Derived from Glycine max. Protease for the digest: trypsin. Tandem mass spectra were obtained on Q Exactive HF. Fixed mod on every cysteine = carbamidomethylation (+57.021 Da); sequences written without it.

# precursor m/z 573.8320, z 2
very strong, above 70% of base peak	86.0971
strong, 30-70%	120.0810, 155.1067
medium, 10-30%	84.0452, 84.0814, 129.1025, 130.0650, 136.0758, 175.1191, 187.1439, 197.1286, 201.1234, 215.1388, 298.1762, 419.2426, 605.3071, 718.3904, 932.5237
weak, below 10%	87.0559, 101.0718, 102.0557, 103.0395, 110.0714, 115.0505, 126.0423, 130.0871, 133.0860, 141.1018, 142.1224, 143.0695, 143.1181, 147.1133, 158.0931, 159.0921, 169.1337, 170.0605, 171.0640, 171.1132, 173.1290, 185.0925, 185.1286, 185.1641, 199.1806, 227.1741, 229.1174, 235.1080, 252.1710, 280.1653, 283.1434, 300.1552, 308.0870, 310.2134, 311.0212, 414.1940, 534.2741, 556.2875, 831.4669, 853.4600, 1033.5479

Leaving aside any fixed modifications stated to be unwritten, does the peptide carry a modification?
No, none.

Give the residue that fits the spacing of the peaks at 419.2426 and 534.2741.
Taking the difference yields 115.0315, in agreement with aspartate (D), residue mass 115.0269.

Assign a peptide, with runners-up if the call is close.
LTTLIADLMR, 0.99

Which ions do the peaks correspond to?
y1 at 175.1191, y3 at 419.2426, y4 at 534.2741, y5 at 605.3071, y6 at 718.3904, y7 at 831.4669, y8 at 932.5237, b2 at 215.1388, y1-NH3 at 158.0931, b2-H2O at 197.1286, b3-H2O at 298.1762, a2 at 187.1439, IA internal at 185.1286, LI-CO internal at 199.1806, DL-CO internal at 201.1234, LI internal at 227.1741, DL internal at 229.1174, IAD internal at 300.1552, Imm-L/I at 86.0971

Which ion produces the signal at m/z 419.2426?
m/z 419.2426: y3, the last 3 residues (LMR), charge 1+.

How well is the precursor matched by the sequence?
Compared with the calculated m/z (573.8312), the error amounts to +1.4 ppm.

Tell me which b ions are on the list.
b2.